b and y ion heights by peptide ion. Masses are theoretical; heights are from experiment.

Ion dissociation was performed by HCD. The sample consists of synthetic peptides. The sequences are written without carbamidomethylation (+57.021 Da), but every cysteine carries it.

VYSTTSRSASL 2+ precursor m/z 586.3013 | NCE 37
132.102 73 y1
219.134 61 y2
263.139 129 b2
350.171 24 b3
620.336 109 y6
721.384 296 y7
795.400 16 b7
822.432 218 y8
909.464 999 y9
953.469 21 b9
1072.527 246 y10

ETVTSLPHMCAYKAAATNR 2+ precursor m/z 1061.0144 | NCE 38
175.119 279 y1
231.098 101 b2
330.166 109 b3
532.284 110 y5
603.321 435 y6
697.327 432 y12^2
731.416 316 y7
745.853 739 y13^2
894.479 140 y8
965.516 159 y9
1125.547 712 y10
1256.587 559 y11
1393.646 117 y12
1490.699 999 y13

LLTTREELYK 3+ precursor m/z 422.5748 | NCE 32
147.113 593 y1
227.175 124 b2
310.176 358 y2
328.223 6 b3
419.227 14 y6^2
422.232 6 b7^2
423.260 76 y3
469.751 83 y7^2
520.275 999 y8^2
552.303 25 y4
560.306 8 b9^2
576.817 462 y9^2
681.345 26 y5
837.446 17 y6
843.457 254 b7
938.494 41 y7
956.541 8 b8
1039.542 30 y8

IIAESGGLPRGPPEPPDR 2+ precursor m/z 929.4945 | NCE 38
175.119 500 y1
227.175 181 b2
290.146 29 y2
298.213 68 b3
387.199 43 y3
427.255 19 b4
484.251 999 y4
559.291 58 y10^2
615.833 9 y11^2
628.330 51 b7
644.344 7 y12^2
672.855 10 y13^2
710.347 25 y6
716.371 161 y14^2
741.414 27 b8
780.892 8 y15^2
807.400 68 y7
816.410 23 y16^2
864.421 149 y8
872.952 20 y17^2
994.568 81 b10
1051.589 43 b11
1374.738 327 b14
1683.870 54 b17

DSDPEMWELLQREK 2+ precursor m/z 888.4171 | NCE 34
147.113 878 y1
203.066 100 b2
318.093 56 b3
415.146 69 b4
432.257 79 y3
544.189 163 b5
560.315 200 y4
616.826 146 y9^2
673.399 231 y5
675.229 125 b6
681.348 234 y10^2
729.874 999 y11^2
786.483 327 y6
787.388 135 y12^2
861.308 81 b7
915.526 407 y7
1101.605 499 y8
1232.646 240 y9
1361.688 72 y10
1458.741 90 y11

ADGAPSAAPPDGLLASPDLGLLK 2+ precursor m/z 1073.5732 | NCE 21
147.113 13 y1
187.071 2 b2
244.093 23 b3
260.197 22 y2
315.130 49 b4
373.281 9 y3
412.183 24 b5
430.302 34 y4
499.215 40 b6
543.386 50 y5
570.252 203 b7
641.289 999 b8
658.413 4 y6
738.342 39 b9
753.432 469 y15^2
755.466 123 y7
788.951 37 y16^2
824.469 7 y17^2
835.394 3 b10
842.498 121 y8
913.535 71 y9
916.512 767 y19^2
950.421 37 b11
952.030 24 y20^2
980.541 49 y21^2
1007.443 7 b12
1026.619 53 y10
1038.055 3 y22^2
1120.527 31 b13
1139.703 9 y11
1196.725 60 y12
1233.611 32 b14
1304.648 48 b15
1311.752 12 y13
1391.680 48 b16
1408.805 47 y14
1505.857 920 y15
1576.895 120 y16
1603.760 11 b18
1647.932 19 y17
1716.844 9 b19
1734.964 8 y18
1773.865 3 b20
1832.016 24 y19
1886.949 6 b21

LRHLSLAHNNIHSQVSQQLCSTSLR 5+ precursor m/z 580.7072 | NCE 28
175.119 78 y1
288.203 24 y2
362.176 91 y6^2
375.235 130 y3
418.718 49 y7^2
464.777 36 b8^2
476.283 196 y4
498.608 32 b13^3
541.294 224 b14^3
563.315 799 y5
574.317 456 b15^3
603.327 358 b16^3
635.362 55 b11^2
646.013 461 b17^3
688.700 763 b18^3
723.345 999 y6
726.394 56 b19^3
811.437 70 b14^2
836.429 125 y7
860.971 120 b15^2
904.487 49 b16^2
968.517 99 b17^2
1032.546 39 b18^2

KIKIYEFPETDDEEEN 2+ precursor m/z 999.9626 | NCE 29
133.061 179 y1
242.186 78 b2
262.103 121 y2
370.281 88 b3
391.146 73 y3
483.365 178 b4
646.429 178 b5
740.372 234 b12^2
775.471 417 b6
804.893 317 b13^2
869.415 457 b14^2
922.540 999 b7
933.936 441 b15^2
1019.592 77 b8
1077.385 530 y9
1148.635 158 b9
1224.454 181 y10
1364.710 73 b11

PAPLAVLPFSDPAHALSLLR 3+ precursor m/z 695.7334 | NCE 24
169.097 219 b2
266.150 41 b3
379.234 84 b4
450.271 146 b5
489.298 255 y9^2
549.340 151 b6
662.424 152 b7
672.440 42 y6
712.388 999 y13^2
768.930 521 y14^2
818.464 339 y15^2
853.983 466 y16^2
910.525 113 y17^2
959.051 391 y18^2
977.589 100 y9
1423.769 94 y13

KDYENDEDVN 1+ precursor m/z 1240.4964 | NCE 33
244.129 236 b2
407.193 150 b3
536.235 305 b4
650.278 235 b5
765.305 627 b6
894.348 295 b7
1009.375 999 b8
1108.443 460 b9